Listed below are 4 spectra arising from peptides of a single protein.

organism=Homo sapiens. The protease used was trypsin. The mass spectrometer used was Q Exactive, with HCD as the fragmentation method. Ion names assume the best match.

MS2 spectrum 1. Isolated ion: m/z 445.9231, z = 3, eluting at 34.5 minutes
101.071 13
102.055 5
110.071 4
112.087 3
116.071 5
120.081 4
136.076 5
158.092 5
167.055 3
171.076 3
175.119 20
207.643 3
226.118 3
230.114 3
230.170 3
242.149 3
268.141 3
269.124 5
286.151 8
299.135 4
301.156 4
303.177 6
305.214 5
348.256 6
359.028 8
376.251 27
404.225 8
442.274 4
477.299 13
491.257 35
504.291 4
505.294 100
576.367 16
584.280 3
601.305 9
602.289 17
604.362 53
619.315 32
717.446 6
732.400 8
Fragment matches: 175.119 = y1 +R, 303.177 = y2 +Q, 404.225 = y3 +T, 491.257 = y4 +S, 619.315 = y5 +Q, 732.400 = y6 +L, 376.251 = b1 +[+304.2071]-A, 505.294 = b2 +E, 604.362 = b3 +V, 717.446 = b4 +L, 158.092 = y1-NH3, 286.151 = y2-NH3, 601.305 = y5-H2O, 602.289 = y5-NH3, 301.156 = y5-H2O++, 348.256 = a1, 477.299 = a2, 576.367 = a3, 230.114 = internal-TQ, 242.149 = internal-LQ, 101.071 = imm. Q, 102.055 = imm. E, 112.087 = imm. R-NH3, 305.214 = tag ion
Proposed peptide: [+304.2071]-AEVLQSTQR, 0.99

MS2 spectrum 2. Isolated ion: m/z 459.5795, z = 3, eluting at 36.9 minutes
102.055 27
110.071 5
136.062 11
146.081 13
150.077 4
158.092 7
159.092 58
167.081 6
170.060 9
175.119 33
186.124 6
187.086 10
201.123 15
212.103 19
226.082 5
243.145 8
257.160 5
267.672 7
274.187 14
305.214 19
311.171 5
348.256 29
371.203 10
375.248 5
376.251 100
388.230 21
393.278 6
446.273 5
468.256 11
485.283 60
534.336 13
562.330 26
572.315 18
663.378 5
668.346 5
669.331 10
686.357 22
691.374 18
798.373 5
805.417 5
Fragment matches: 175.119 = y1 +R, 274.187 = y2 +V, 388.230 = y3 +N, 485.283 = y4 +P, 243.145 = y4++, 572.315 = y5 +S, 686.357 = y6 +N, 376.251 = b1 +[+304.2071]-A, 562.330 = b2 +W, 691.374 = b3 +E, 805.417 = b4 +N, 158.092 = y1-NH3, 257.160 = y2-NH3, 371.203 = y3-NH3, 468.256 = y4-NH3, 668.346 = y6-H2O, 669.331 = y6-NH3, 798.373 = y7-NH3, 348.256 = a1, 534.336 = a2, 663.378 = a3, 212.103 = internal-PN, 311.171 = internal-PNV, 102.055 = imm. E, 159.092 = imm. W, 305.214 = tag ion
Proposed peptide: [+304.2071]-AWENSPNVR, 0.99

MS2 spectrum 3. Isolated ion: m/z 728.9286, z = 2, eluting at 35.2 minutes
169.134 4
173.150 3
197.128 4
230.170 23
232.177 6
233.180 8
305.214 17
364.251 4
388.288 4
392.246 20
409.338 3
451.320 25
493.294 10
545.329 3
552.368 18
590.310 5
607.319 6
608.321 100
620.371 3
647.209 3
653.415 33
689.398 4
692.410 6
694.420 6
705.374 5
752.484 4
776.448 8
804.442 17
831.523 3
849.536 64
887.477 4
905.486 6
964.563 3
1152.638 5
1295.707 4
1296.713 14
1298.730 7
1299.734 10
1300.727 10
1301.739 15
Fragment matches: 451.320 = y1 +K[+304.2071], 552.368 = y2 +T, 653.415 = y3 +T, 752.484 = y4 +V, 849.536 = y5 +P, 964.563 = y6 +D, 392.246 = b1 +[+304.2071]-S, 493.294 = b2 +T, 608.321 = b3 +D, 705.374 = b4 +P, 804.442 = b5 +V, 905.486 = b6 +T, 831.523 = y5-H2O, 590.310 = b3-H2O, 887.477 = b6-H2O, 364.251 = a1, 776.448 = a5, 169.134 = internal-PV-CO, 197.128 = internal-PV, 305.214 = tag ion
Proposed peptide: [+304.2071]-STDPVTTK[+304.2071], 0.99

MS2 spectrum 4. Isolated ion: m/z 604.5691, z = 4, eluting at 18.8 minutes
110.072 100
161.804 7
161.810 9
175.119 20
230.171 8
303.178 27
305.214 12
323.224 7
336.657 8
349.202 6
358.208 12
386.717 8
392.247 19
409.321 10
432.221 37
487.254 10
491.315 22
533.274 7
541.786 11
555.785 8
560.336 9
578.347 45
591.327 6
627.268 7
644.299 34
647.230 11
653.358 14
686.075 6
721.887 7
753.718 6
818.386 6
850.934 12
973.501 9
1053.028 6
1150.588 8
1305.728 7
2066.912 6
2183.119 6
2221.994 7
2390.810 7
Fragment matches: 175.119 = y1 +R, 303.178 = y2 +Q, 432.221 = y3 +E, 644.299 = y5 +PD, 653.358 = y8++ +TQK[+304.2071], 721.887 = y9++ +H, 850.934 = y12++ +GSN, 392.247 = b1 +[+304.2071]-S, 491.315 = b2 +V, 578.347 = b3 +S, 358.208 = b4++ +H, 386.717 = b5++ +G, 973.501 = b7 +SN, 487.254 = b7++, 555.785 = b8++ +H, 591.327 = b11+++ +TQK[+304.2071], 627.268 = y5-NH3, 560.336 = b3-H2O, 349.202 = b4-H2O++, 110.072 = imm. H, 305.214 = tag ion
Proposed peptide: [+304.2071]-SVSHGSNHTQK[+304.2071]PDEQR, 0.99

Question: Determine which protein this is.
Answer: Protein PRRC2C (PRRC2C, Q9Y520).